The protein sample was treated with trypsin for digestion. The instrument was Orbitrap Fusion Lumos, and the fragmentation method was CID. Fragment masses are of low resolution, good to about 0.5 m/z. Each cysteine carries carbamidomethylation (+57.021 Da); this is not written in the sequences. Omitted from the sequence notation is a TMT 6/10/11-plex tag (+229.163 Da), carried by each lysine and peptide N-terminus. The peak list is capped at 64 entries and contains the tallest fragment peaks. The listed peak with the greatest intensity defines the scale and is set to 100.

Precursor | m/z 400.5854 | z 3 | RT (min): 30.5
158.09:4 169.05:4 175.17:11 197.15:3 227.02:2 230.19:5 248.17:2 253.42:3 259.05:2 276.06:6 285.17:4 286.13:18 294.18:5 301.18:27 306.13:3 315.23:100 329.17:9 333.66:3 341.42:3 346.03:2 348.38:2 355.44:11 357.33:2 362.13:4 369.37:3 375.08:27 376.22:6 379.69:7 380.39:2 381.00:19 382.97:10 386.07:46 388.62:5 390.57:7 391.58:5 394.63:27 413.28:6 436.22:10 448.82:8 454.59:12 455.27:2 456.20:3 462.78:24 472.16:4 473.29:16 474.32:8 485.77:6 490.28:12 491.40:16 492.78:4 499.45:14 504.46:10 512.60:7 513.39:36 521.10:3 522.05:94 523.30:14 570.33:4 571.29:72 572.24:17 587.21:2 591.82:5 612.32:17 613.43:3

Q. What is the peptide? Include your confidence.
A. VGSRPVVTR, probability 99%

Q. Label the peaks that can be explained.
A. [(175.17, "y1"), (276.06, "y2"), (286.13, "y5^2+"), (301.18, "a1"), (315.23, "b4^2+"), (329.17, "b1"), (375.08, "y3"), (376.22, "y3 13C"), (386.07, "b2"), (394.63, "prec-18^3+"), (436.22, "y8^2+"), (462.78, "b7^2+"), (473.29, "b3"), (504.46, "b8-18^2+"), (513.39, "b8^2+"), (571.29, "y5"), (572.24, "y5 13C")]

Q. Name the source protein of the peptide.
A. Mucin-5B (MUC5B, Q9HC84), residues 123 to 131.

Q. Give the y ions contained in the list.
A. y1, y2, y3, y5 and y8.

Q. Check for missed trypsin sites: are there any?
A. Zero.